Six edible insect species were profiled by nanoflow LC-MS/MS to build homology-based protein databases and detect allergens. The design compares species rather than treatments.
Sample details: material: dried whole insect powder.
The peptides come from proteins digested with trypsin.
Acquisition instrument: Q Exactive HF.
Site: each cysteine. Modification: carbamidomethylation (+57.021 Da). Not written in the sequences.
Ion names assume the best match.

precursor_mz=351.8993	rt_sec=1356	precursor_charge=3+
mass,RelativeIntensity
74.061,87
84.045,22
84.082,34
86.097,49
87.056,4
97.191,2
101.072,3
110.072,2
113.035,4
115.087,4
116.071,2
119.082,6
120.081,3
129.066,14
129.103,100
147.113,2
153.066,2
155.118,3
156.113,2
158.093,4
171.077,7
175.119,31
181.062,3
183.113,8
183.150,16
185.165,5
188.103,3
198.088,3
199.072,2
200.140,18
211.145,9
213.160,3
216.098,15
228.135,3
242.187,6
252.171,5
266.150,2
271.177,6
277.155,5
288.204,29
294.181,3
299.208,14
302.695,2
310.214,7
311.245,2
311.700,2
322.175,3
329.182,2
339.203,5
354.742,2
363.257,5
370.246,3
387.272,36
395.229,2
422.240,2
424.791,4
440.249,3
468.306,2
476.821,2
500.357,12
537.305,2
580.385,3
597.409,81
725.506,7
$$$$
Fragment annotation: none
Hits: no confident match